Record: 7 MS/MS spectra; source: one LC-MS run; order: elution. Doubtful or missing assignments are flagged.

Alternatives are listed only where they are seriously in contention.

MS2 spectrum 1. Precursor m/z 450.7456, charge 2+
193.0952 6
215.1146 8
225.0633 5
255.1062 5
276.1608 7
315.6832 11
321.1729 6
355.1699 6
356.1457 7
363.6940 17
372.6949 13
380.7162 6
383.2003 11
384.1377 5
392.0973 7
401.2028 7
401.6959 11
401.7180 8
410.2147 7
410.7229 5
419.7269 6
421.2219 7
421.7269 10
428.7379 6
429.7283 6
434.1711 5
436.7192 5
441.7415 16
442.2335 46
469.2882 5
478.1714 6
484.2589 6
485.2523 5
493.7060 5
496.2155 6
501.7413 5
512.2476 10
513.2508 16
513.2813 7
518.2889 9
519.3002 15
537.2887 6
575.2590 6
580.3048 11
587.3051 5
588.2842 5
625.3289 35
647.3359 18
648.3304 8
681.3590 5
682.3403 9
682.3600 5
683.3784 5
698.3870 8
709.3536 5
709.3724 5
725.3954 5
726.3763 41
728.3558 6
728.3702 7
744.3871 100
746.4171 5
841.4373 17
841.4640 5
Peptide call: RPEEITR
Chance of being right: 0.85
Competing matches: something unlisted - 0.15
Modified residues: none | Calculated mass: 899.4825 Da | Share of listed intensity explained: 48% | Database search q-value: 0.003 | Species: Homo sapiens
Peak annotations:
* 356.1457 = internal PEE
* 363.6940 = b6 2+
* 372.6949 = y6 2+
* 383.2003 = b3
* 441.7415 = p-H2O 2+
* 442.2335 = p-NH3 2+
* 512.2476 = b4
* 518.2889 = y4
* 625.3289 = b5
* 647.3359 = y5
* 709.3536 = b6-NH3
* 726.3763 = b6
* 744.3871 = y6

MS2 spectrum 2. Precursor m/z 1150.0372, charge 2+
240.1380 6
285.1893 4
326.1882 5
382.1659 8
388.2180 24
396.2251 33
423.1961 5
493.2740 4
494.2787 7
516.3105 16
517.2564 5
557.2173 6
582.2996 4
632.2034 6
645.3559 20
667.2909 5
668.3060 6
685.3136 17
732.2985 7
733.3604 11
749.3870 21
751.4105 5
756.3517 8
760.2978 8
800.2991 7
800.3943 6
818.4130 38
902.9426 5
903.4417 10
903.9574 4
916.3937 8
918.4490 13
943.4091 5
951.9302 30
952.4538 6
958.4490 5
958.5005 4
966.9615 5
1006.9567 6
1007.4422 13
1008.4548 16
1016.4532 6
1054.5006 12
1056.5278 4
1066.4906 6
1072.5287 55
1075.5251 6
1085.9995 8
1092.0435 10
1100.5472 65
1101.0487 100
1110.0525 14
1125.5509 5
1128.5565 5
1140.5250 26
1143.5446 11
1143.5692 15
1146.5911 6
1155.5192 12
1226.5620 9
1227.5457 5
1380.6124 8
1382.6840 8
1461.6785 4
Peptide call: none found

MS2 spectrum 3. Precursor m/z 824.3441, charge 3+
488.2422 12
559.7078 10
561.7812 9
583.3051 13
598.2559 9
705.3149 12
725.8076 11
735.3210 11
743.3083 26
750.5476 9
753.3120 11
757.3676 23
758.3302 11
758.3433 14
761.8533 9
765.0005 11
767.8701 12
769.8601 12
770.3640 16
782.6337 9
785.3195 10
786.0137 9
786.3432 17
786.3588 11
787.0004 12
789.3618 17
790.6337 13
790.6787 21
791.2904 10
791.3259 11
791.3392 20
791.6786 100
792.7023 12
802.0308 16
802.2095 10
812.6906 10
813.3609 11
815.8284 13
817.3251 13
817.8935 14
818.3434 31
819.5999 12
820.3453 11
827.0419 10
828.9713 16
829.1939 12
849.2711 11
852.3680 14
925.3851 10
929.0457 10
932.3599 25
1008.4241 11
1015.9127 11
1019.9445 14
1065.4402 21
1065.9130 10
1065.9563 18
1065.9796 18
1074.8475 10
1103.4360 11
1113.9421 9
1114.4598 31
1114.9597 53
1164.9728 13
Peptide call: no reliable match

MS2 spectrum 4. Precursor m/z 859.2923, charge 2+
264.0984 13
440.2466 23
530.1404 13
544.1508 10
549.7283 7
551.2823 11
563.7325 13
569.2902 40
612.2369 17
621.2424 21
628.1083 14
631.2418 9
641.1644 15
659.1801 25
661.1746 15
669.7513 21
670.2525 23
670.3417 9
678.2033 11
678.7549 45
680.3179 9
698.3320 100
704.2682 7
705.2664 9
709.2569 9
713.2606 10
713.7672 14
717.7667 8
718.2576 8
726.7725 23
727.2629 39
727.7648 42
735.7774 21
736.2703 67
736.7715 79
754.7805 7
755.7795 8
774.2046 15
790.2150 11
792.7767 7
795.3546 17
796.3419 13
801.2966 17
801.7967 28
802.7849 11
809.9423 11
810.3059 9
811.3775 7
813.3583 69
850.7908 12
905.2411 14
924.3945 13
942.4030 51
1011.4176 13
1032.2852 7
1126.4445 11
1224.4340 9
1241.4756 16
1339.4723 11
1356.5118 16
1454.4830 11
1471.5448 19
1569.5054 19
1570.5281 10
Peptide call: none found

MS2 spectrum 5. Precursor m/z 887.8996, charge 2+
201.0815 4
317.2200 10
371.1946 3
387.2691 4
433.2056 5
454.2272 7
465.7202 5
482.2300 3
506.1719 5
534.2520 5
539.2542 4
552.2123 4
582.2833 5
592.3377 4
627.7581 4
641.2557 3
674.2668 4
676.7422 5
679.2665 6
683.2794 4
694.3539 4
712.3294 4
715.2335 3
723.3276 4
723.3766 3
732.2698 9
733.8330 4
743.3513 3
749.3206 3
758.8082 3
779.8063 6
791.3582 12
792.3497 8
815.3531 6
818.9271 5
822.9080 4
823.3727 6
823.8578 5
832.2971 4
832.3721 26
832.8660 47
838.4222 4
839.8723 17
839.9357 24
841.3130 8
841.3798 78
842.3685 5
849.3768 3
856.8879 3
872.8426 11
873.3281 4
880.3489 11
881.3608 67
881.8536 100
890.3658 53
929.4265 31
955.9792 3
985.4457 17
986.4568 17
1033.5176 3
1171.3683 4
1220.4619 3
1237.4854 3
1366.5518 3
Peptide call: none found

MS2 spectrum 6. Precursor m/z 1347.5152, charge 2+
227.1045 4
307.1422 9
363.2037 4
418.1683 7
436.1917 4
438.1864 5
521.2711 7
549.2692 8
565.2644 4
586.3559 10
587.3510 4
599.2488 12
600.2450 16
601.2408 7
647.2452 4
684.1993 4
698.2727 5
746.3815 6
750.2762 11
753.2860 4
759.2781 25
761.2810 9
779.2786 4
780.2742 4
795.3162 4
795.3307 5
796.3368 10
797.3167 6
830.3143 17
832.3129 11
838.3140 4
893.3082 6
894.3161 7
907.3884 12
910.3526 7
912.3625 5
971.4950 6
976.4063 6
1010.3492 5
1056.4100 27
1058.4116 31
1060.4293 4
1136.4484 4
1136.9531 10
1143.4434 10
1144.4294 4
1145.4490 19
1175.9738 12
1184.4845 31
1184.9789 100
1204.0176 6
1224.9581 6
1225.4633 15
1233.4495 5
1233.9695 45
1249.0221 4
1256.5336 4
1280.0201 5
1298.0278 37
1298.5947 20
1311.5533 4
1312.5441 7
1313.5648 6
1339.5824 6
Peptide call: none found

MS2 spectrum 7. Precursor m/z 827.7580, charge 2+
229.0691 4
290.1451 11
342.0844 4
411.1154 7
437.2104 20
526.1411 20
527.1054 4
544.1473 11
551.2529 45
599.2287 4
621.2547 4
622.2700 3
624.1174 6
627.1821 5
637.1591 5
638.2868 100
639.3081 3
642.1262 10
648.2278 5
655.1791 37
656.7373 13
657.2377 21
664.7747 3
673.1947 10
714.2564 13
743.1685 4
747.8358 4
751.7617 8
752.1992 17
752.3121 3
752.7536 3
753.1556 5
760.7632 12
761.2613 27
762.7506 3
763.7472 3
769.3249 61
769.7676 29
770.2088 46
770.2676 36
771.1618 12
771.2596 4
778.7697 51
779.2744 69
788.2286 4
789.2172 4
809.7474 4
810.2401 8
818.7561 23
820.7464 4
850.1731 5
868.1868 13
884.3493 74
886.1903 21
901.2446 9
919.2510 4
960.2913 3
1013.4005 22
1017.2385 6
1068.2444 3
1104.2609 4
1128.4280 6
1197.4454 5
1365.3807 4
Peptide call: unknown

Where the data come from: Derived from Homo sapiens. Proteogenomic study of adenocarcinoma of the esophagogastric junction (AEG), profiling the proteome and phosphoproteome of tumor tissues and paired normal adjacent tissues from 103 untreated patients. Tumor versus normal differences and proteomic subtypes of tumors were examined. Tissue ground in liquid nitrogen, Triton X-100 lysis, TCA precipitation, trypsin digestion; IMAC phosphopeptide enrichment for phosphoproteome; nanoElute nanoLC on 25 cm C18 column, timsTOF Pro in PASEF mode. The proteins had been digested by trypsin.